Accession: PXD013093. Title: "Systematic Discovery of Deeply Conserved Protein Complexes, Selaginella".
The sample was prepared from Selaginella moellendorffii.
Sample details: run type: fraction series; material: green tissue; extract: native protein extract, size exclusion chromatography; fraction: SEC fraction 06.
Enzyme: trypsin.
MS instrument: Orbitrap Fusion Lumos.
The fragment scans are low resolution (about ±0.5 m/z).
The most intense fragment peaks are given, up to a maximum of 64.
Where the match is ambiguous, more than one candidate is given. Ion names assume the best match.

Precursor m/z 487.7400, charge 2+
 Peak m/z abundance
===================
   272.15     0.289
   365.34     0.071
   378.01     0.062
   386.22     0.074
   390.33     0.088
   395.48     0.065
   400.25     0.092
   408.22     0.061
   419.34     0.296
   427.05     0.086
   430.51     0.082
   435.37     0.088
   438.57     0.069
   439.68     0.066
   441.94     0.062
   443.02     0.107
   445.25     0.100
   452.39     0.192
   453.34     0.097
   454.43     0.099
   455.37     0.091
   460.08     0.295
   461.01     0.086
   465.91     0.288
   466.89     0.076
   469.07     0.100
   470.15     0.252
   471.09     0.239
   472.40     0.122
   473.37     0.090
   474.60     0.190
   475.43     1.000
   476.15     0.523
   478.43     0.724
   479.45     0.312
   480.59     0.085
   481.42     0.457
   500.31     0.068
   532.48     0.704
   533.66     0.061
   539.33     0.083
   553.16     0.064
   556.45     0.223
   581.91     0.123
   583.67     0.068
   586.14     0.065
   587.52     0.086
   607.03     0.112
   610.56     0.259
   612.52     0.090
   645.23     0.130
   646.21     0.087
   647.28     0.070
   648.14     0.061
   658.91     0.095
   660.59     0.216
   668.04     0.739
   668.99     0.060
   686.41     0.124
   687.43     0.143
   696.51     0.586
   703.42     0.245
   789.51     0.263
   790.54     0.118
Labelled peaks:
mz,ion
272.15,y(2)
395.48,y(6)^2+
419.34,y(3)
452.39,y(7)^2+
478.43,parent-H2O^2+
532.48,y(4)
533.66,y(4) M+1
539.33,b(5)-NH3
556.45,b(5)
660.59,y(5)
686.41,b(6)-NH3
703.42,b(6)
789.51,y(6)
790.54,y(6) M+1
Assignment: ANEQLM(ox)PR
Probability: 0.99
Molecular formula: C39H67N13O14S
Calculated mass: 973.4651 Da
Cleavages seen: 6 of 7
Observed mass: 973.465 Da
Residues the ladder does not order: P7-R8